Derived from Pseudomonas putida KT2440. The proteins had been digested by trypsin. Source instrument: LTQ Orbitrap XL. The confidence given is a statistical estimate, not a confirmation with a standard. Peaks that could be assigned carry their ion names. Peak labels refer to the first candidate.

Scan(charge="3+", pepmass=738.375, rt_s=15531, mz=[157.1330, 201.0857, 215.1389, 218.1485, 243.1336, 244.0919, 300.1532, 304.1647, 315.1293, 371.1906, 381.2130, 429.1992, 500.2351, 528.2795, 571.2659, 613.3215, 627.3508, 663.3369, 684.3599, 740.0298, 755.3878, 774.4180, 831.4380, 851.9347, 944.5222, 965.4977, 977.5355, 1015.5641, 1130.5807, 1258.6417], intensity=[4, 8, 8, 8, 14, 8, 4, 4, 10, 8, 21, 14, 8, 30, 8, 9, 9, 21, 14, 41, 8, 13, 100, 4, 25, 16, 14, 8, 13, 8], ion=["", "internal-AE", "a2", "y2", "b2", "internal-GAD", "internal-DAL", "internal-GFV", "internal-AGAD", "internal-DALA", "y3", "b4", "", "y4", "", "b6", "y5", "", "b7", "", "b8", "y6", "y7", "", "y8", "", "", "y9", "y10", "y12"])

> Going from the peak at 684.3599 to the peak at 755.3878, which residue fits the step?
Difference 71.0279, in line with alanine (A) (residue mass 71.0371).

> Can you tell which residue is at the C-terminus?
Lysine, symbol K.

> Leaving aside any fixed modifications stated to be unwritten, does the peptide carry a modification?
Nope.

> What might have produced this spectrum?
IEDALAAAEAGADAIGFVFYAK (prob. 99%)